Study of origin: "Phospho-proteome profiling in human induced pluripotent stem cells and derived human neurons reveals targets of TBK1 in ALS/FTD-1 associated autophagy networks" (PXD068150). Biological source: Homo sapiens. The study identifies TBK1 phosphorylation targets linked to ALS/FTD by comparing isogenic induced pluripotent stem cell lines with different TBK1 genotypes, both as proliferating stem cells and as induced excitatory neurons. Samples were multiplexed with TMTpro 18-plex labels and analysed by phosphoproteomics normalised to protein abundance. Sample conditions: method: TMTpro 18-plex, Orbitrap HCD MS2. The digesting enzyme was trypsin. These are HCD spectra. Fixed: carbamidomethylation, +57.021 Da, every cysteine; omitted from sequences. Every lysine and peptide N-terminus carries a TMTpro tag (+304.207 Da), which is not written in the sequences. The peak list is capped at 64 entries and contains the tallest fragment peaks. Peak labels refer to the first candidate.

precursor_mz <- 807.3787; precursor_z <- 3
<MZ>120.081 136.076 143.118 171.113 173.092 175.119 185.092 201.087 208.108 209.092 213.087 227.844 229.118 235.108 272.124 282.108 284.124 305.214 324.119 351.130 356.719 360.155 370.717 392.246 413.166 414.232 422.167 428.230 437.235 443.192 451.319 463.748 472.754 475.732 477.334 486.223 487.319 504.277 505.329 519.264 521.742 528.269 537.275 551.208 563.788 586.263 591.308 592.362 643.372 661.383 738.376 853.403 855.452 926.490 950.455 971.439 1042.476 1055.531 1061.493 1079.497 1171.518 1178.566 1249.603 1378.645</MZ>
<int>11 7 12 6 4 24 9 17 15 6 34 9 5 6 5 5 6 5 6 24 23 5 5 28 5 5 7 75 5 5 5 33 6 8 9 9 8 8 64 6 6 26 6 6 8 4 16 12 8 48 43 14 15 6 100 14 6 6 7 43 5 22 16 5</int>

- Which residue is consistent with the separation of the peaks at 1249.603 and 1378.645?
  The separation is 129.042, consistent with glutamate (E) at residue mass 129.043.

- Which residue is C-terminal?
  Residue: arginine (R).

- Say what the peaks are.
  y1+ +R at 175.119, y4+ +SIE at 504.277, y5+ +S at 591.308, y6+ +F at 738.376, y7+ +D at 853.403, y8+ +P at 950.455, y8++ at 475.732, y9+ +E at 1079.497, y10+ +V at 1178.566, y11+ +A at 1249.603, y12+ +E at 1378.645, b1+ +S at 392.246, b2+ +L at 505.329, b3+ +S at 592.362, b6+ +S[Phospho]PD at 971.439, b7+ +A at 1042.476, b8+ +E at 1171.518, y9-H2O+ at 1061.493, b2-H2O+ at 487.319, b4-H3PO4+ at 661.383, a2+ at 477.334, internal AV-CO at 143.118, internal AV at 171.113, internal AE-CO at 173.092, internal PD-CO at 185.092, internal AE at 201.087, internal PD at 213.087, internal VE at 229.118, internal FS at 235.108, internal AEA at 272.124, internal PDA at 284.124, internal PDF at 360.155, internal PDAE at 413.166, immonium F at 120.081, cleaved tag at 305.214

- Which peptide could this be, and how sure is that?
  SLSS[Phospho]PDAEAVEPDFSSIER
Confidence: 98%

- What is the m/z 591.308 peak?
  The ion y5+ accounts for m/z 591.308: the last 5 residues (SSIER), charge 1+.

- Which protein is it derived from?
  Inverted formin-2 (INF2, Q27J81), residues 586 to 604.

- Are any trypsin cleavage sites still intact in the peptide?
  None.

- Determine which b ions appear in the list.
  b1, b2, b3, b6, b7 and b8.